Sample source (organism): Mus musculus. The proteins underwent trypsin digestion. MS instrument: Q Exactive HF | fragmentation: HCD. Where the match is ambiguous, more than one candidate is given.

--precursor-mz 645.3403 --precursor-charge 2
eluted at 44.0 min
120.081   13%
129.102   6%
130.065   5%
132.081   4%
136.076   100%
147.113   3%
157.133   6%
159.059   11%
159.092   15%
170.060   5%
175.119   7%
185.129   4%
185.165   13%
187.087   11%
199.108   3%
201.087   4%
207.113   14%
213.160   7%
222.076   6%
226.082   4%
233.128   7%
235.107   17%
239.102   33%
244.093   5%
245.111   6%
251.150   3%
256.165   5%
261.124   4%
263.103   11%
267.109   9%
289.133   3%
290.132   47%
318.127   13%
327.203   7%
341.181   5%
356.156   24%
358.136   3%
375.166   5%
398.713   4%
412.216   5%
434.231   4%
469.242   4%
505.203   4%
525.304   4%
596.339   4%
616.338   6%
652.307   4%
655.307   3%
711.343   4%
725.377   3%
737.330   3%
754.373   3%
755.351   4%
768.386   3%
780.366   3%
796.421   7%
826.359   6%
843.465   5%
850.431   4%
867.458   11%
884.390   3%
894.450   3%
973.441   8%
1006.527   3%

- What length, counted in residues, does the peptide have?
  13 amino acid residues.

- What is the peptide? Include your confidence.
  1) VINEPTAAALAYG, probability 0.99

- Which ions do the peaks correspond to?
  239.102: y2
213.160: b2
327.203: b3
725.377: b7
796.421: b8
867.458: b9
850.431: b9-NH3
185.165: a2
256.165: int. AAL
341.181: int. PTAA
412.216: int. PTAAA
525.304: int. PTAAAL
136.076: immonium Y

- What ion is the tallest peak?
  mz=136.076; ion=immonium Y; description=the immonium ion of tyrosine

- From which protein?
  Stress-70 protein, mitochondrial (Hspa9, P38647), residues 219 to 231.

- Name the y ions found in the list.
  y2.